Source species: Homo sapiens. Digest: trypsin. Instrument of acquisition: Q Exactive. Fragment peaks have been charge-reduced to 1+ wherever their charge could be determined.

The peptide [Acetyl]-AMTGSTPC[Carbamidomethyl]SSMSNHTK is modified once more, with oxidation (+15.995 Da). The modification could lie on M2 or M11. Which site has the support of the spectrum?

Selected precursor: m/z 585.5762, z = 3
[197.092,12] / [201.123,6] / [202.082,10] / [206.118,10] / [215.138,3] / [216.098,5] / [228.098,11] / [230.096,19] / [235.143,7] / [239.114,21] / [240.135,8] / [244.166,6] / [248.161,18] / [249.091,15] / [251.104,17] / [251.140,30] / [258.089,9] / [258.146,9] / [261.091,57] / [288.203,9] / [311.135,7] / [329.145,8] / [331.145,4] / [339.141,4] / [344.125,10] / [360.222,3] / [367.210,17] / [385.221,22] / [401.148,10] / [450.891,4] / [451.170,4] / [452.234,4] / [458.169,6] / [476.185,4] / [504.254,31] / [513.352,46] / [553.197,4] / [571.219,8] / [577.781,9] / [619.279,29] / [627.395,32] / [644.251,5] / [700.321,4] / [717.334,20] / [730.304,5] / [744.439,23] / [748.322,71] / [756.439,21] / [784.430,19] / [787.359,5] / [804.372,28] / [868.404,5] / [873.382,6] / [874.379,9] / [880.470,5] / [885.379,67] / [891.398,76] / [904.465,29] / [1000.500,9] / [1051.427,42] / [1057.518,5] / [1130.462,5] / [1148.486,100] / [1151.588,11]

It is M2, and not M11, that fits b2 at 261.091, y8 at 891.398 and y10 at 1148.486. The site is M2, and the peptide is written [Acetyl]-AM[Oxidation]TGSTPC[Carbamidomethyl]SSMSNHTK.

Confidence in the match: 99%
Ions assigned:
| m/z | ion |
|---|---|
| 197.092 | b2-CH4SO |
| 248.161 | y2 |
| 261.091 | b2 |
| 339.141 | int. SNH |
| 344.125 | b3-H2O |
| 367.210 | y3-H2O |
| 385.221 | y3 |
| 401.148 | b4-H2O |
| 717.334 | y6 |
| 804.372 | y7 |
| 873.382 | y8-H2O |
| 874.379 | y8-NH3 |
| 891.398 | y8 |
| 1051.427 | y9 |
| 1130.462 | y10-H2O |
| 1148.486 | y10 |